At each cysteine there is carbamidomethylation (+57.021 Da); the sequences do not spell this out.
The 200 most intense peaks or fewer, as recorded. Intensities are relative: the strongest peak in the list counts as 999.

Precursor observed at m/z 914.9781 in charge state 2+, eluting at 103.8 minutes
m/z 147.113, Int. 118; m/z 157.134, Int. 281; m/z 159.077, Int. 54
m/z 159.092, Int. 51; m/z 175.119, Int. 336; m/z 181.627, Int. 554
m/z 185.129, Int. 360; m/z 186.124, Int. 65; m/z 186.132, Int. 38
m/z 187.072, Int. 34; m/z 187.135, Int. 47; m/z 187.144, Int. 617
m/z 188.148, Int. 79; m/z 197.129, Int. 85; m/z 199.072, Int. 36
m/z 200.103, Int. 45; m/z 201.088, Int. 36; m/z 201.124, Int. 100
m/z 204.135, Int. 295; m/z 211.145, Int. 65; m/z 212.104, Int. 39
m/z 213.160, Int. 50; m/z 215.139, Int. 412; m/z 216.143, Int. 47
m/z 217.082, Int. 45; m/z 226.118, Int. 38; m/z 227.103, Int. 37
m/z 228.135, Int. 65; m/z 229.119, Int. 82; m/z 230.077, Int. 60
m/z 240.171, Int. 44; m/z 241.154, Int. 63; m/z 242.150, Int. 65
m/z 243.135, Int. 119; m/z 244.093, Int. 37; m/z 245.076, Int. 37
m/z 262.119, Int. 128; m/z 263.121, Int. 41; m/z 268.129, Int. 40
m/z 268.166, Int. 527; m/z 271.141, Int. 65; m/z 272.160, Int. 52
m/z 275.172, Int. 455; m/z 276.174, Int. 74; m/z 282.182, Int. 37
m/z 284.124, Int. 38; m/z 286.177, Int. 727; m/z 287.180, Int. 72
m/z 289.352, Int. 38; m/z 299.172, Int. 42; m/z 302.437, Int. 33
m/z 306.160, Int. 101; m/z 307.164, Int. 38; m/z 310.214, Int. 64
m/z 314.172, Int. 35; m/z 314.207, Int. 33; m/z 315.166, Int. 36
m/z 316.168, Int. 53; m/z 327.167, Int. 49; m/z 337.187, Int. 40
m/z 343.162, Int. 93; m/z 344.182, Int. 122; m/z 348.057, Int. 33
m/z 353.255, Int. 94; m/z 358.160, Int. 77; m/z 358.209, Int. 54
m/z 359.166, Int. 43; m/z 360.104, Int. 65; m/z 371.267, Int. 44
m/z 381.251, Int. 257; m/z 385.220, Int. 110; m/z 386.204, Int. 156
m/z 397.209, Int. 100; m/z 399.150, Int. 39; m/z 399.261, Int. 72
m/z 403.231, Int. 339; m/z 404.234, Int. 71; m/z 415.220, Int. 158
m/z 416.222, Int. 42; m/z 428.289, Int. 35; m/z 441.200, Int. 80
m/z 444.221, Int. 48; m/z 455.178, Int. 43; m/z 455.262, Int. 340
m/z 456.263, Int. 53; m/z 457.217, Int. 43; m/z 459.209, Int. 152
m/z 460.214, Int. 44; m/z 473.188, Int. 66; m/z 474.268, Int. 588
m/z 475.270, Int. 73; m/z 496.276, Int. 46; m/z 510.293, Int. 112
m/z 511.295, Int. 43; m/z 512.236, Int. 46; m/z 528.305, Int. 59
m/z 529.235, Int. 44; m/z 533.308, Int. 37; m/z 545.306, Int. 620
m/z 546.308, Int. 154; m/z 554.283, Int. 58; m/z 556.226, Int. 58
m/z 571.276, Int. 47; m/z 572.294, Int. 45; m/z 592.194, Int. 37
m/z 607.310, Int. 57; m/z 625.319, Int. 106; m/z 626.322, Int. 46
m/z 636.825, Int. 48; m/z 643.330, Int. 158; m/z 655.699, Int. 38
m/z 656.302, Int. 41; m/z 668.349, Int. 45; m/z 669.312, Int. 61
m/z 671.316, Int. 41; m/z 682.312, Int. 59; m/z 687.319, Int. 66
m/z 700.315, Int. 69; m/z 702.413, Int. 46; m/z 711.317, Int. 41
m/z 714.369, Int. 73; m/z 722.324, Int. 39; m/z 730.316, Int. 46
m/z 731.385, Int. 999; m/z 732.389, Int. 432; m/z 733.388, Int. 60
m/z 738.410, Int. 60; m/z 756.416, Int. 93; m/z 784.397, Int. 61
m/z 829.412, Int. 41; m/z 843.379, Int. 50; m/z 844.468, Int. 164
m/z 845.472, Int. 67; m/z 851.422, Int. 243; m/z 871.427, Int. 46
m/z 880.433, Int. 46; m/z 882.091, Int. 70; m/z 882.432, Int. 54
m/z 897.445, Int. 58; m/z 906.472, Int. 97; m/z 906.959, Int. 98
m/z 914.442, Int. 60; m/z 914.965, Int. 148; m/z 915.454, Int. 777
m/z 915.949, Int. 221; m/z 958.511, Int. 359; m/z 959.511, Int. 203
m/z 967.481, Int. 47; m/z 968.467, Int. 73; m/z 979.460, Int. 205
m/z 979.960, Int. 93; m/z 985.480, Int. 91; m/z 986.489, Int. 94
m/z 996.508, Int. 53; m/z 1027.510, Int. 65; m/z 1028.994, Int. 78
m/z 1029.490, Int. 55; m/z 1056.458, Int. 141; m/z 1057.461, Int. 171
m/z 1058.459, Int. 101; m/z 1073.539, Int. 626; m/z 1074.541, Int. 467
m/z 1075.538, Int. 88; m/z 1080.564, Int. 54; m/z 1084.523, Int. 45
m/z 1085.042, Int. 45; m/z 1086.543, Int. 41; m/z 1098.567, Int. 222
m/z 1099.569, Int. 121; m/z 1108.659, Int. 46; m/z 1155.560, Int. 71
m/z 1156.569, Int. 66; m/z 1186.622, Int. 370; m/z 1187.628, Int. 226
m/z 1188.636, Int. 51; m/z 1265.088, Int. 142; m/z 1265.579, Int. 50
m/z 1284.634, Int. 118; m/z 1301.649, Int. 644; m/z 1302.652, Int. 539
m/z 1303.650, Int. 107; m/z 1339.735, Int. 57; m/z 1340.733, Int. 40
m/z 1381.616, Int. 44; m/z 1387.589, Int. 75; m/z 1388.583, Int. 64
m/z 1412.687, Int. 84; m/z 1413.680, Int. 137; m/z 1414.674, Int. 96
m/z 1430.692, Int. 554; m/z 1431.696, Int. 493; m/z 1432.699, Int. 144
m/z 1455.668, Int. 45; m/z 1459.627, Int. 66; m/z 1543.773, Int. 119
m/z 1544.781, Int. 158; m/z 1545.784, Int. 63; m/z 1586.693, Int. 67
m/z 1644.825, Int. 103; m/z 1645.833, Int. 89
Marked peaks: 731.385 y7; 286.177 b3; 1301.649 y12; 1073.539 y10; 545.306 y6; 187.144 int(LT-28); 474.268 y5; 1430.692 y13; 1302.652 y12 isotope; 268.166 b3-18; 1431.696 y13 isotope; 1074.541 y10 isotope; 275.172 y3; 732.389 y7 isotope; 215.139 int(LT); 1186.622 y11; 185.129 b2; 958.511 y9; 403.231 y4; 204.135 y2; 157.134 a2; 381.251 b4-18; 1187.628 y11 isotope; 1098.567 b10; 959.511 y9 isotope; 844.468 y8; 1544.781 y14 isotope; 643.330 b6; 386.204 y4-17; 546.308 y6 isotope; 459.209 int(TLED); 1432.699 y13 2nd isotope; 1413.680 y13-18 isotope; 344.182 int(TLE); 1099.569 b10 isotope; 1543.773 y14; 243.135 int(LE); 147.113 y1; 510.293 b5-18; 385.220 y4-18; 1303.650 y12 2nd isotope; 625.319 b6-18; 1644.825 y15; 201.124 int(DL-28); 906.472 parent-17^2+; 1414.674 y13-18 2nd isotope; 986.489 b9 isotope; 343.162 int(LDN); 756.416 b7; 985.480 b9; 1645.833 y15 isotope; 1075.538 y10 2nd isotope; 197.129 int(LT-18); 1412.687 y13-18; 229.119 int(DL); 188.148 int(LT-28) isotope; 358.160 int(LED); 276.174 y3 isotope; 475.270 y5 isotope; 968.467 b9-17; 399.261 b4; 287.180 b3 isotope; 404.234 y4 isotope; 845.472 y8 isotope; 473.188 int(EDLD); 228.135 int(NI); 271.141 int(AAQ); 186.124 y2-18; 1545.784 y14 2nd isotope; 733.388 y7 2nd isotope; 738.410 b7-18; 230.077 int(DN); 528.305 b5; 1080.564 b10-18; 159.092 immonium W; 1188.636 y11 2nd isotope; 216.143 int(LT) isotope; 967.481 b9-18; 626.322 b6-18 isotope; 217.082 int(ED-28); 200.103 int(AQ); 371.267 a4; 460.214 int(TLED) isotope; 457.217 int(WAAQ); 511.295 b5-18 isotope; 186.132 b2 isotope; 245.076 int(ED)
Potential peptides:
* ALTLEDLDNIWAAQAGK (99%)
Modified residues: none; Monoisotopic mass: 1827.9367 Da; Precursor mass error: +2.7 ppm; Explained intensity: 66%; Cleavages seen: 15 of 16; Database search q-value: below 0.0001; Neutral mass: 1827.942 Da; Order taken from the database: A1-L2

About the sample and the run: The sample comes from Cricetulus griseus. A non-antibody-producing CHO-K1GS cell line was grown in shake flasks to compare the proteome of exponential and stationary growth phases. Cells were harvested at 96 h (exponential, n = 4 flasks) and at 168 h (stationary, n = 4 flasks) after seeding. The sample: strain: CHO-K1GS (non-antibody producing); material: cell pellet; medium: CD FortiCHO with 4 mM L-glutamine; treatment: cycloheximide before harvest; dose: 100 µg/ml for 5 min; time: 96 h (exponential phase). Digestion: trypsin. MS instrument: Orbitrap Eclipse | fragmentation: HCD.